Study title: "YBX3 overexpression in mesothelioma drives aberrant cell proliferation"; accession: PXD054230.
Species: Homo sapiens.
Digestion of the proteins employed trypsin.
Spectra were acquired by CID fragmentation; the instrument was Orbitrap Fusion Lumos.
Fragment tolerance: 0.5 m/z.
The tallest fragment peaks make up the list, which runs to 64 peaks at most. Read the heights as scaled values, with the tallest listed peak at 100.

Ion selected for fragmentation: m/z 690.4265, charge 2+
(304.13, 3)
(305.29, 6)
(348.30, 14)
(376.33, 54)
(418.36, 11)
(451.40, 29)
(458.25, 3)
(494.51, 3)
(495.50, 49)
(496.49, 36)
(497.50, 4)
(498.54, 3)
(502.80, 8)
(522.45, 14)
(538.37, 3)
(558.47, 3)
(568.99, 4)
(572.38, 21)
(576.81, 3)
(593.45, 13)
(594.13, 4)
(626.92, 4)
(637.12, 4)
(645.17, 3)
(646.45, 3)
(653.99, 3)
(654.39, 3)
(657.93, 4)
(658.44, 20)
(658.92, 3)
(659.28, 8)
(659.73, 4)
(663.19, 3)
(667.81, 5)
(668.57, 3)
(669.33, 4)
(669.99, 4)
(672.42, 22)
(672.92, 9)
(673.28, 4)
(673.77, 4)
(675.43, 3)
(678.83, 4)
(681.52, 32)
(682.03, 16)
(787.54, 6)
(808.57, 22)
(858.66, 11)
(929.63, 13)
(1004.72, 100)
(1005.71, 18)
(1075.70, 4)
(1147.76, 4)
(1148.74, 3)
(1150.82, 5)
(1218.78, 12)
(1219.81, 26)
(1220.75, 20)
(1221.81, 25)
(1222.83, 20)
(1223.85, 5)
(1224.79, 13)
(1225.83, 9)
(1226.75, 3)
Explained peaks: y1 = 451.40, y2 = 522.45, y3 = 593.45, y5 = 808.57, y7 = 1004.72, b1 = 376.33, b3 = 572.38, b5 = 787.54, b6 = 858.66, b7 = 929.63, a1 = 348.30, prec-H2O^2 = 681.52, y7 M+1 = 1005.71
Proposed sequence: [TMTpro]-APVSQAAK[TMTpro]
Reliability: near certain
Chemical formula: C49[13C]14H108N12[15N]4O17 | Error: -3.3 ppm | Cleavages seen: 5 of 7 | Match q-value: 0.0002 | From protein: Exosome complex component 10 (EXOSC10, Q01780) | Residues: 703-710 | Precursor neutral mass: 1378.838 Da